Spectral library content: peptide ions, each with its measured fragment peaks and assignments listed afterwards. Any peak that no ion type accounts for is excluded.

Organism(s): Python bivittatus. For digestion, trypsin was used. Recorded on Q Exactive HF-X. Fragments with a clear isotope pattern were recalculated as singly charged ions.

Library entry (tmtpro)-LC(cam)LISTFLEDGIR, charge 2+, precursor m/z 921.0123
<pre>
120.081: 0.09 (imm F);
175.119: 0.21 (y1);
305.214: 0.14 (tag ion);
345.224: 1.00 (y3);
390.303: 0.10 (a1);
418.298: 0.28 (b1);
460.251: 0.13 (y4);
578.329: 0.19 (b2);
663.420: 0.03 (a3);
691.412: 0.21 (b3);
804.496: 0.16 (b4);
912.505: 0.07 (parent-NH3++);
974.567: 0.08 (b6-H2O);
1037.526: 0.14 (y9);
1150.606: 0.18 (y10);
1263.695: 0.11 (y11)
</pre>
Conf.: near certain, 99%

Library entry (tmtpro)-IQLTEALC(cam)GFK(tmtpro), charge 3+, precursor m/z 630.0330
<pre>
120.081: 0.20 (imm F);
213.087: 0.09 (internal-TE-H2O);
218.059: 0.09 (internal-C(cam)G);
231.098: 0.07 (internal-TE);
274.122: 0.04 (internal-LC(cam));
302.135: 0.04 (internal-TEA);
305.214: 0.19 (tag ion);
365.128: 0.07 (internal-C(cam)GF);
390.303: 0.06 (a1);
418.299: 0.46 (b1);
451.320: 0.85 (y1);
546.358: 0.71 (b2);
598.389: 0.33 (y2);
655.410: 0.76 (y3);
659.441: 0.62 (b3);
742.478: 1.00 (b4-H2O);
760.488: 0.39 (b4);
797.431: 0.03 (y4-H2O);
815.440: 0.54 (y4);
871.519: 0.07 (b5-H2O);
889.532: 0.49 (b5);
928.523: 0.09 (y5);
932.573: 0.04 (a6);
960.568: 0.83 (b6);
1073.654: 0.13 (b7)
</pre>
Conf.: near certain, 99%

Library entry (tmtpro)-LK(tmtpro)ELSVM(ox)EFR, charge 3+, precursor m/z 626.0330
<pre>
120.081: 0.14 (imm F);
158.092: 0.13 (y1-NH3);
175.119: 0.42 (y1);
305.162: 0.18 (y2-NH3);
305.214: 0.15 (tag ion);
322.187: 1.00 (y2);
390.303: 0.08 (a1);
418.299: 0.19 (b1);
433.220: 0.16 (y3-H2O);
451.230: 0.07 (y3);
720.368: 0.12 (y6-CH4SO);
833.453: 0.19 (y7-CH4SO);
850.599: 0.10 (b2);
962.494: 0.12 (y8-CH4SO);
979.642: 0.22 (b3);
1092.727: 0.22 (b4);
1161.746: 0.11 (b5-H2O);
1179.759: 0.37 (b5);
1250.833: 0.61 (a6);
1260.817: 0.09 (b6-H2O);
1278.827: 0.20 (b6);
1361.864: 0.18 (b7-CH4SO);
1394.794: 0.19 (y9-CH4SO);
1490.906: 0.33 (b8-CH4SO);
1554.906: 0.10 (b8);
1876.085: 0.83 (parent)
</pre>
Conf.: near certain, 99%

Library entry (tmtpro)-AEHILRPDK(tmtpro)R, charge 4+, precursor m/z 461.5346
<pre>
110.072: 0.25 (imm H);
112.087: 0.03 (imm R-NH3);
158.092: 0.02 (y1-NH3);
175.119: 0.12 (y1);
295.701: 0.02 (y2-NH3++);
376.252: 0.05 (b1);
446.947: 0.03 (y8+++);
505.294: 0.19 (b2);
607.421: 1.00 (y2);
642.353: 0.25 (b3);
755.438: 0.05 (b4);
1007.596: 0.03 (b6-NH3);
1024.621: 0.03 (b6);
1071.659: 0.06 (y6-NH3);
1088.685: 0.02 (y6);
1184.747: 0.04 (y7-NH3);
1201.770: 0.04 (y7);
1236.702: 0.50 (b8);
1321.804: 0.04 (y8-NH3);
1338.831: 0.04 (y8);
1467.872: 0.03 (y9);
1843.116: 0.29 (parent)
</pre>
Conf.: near certain, 99%